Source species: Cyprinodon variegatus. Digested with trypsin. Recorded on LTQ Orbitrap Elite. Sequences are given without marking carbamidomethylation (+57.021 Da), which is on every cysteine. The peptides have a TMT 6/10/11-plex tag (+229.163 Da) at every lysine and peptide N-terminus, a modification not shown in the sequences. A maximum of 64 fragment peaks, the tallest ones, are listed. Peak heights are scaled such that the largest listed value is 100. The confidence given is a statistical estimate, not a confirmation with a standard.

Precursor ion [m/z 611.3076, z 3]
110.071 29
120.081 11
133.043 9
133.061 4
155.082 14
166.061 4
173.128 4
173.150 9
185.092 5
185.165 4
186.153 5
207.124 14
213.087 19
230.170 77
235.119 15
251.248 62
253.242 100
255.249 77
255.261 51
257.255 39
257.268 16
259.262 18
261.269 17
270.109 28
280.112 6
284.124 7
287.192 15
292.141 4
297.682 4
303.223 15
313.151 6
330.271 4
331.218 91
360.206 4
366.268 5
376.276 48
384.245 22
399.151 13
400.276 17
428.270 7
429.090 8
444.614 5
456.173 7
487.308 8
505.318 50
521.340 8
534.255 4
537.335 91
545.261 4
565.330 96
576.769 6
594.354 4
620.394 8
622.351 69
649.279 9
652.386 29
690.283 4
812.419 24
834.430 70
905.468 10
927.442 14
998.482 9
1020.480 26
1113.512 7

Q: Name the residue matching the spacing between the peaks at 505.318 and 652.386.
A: Between the peaks lies a gap of 147.068, matching phenylalanine (F), for which the residue mass is 147.068.

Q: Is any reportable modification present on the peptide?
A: No.

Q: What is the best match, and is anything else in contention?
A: TPHGPDADCFEK (prob. 99%)

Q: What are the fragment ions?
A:
mz,ion
376.276,y1
505.318,y2
652.386,y3
812.419,y4
927.442,y5
998.482,y6
1113.512,y7
331.218,b1
428.270,b2
565.330,b3
622.351,b4
360.206,b5^2
834.430,b6
905.468,b7
487.308,y2-18
303.223,a1
400.276,a2
537.335,a3
594.354,a4
155.082,internal GP
185.092,internal PD-28
207.124,internal PH-28
213.087,internal PD
235.119,internal PH
270.109,internal GPD
284.124,internal PDA
292.141,internal PHG
399.151,internal PDAD
110.071,immonium H
120.081,immonium F
133.043,immonium C(cam)
230.170,intact tag

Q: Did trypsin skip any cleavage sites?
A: Zero.